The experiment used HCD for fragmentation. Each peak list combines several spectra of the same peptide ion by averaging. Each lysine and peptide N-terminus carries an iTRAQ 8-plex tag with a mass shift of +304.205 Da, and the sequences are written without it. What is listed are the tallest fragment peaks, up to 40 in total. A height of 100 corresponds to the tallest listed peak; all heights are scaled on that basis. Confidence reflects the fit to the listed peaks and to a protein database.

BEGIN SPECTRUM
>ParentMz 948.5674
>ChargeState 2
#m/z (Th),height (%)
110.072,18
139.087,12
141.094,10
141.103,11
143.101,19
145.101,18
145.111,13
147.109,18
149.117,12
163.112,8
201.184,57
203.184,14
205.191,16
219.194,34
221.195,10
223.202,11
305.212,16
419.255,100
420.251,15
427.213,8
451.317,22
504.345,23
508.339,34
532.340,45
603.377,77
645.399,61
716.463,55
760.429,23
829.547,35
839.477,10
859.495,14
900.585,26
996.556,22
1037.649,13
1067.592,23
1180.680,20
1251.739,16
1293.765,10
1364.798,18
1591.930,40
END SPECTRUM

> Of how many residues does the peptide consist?
Number of residues: 12.

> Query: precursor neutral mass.
Applying (m/z − 1.00728) × 2 yields 1895.120 Da.

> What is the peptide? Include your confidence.
- NIAIIAHVDHGK: confident, 99%

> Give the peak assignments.
imm H (110.072), whole tag (305.212), b1 (419.255), b1 iso1 (420.251), y1 (451.317), a2 (504.345), y2 (508.339), b2 (532.340), b3 (603.377), y3 (645.399), b4 (716.463), y4 (760.429), b5 (829.547), y5 (859.495), b6 (900.585), y6 (996.556), b7 (1037.649), y7 (1067.592), y8 (1180.680), b9 (1251.739), y9 (1293.765), y10 (1364.798)

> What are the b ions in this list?
b1, b2, b3, b4, b5, b6, b7 and b9.

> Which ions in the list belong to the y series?
y1, y2, y3, y4, y5, y6, y7, y8, y9 and y10.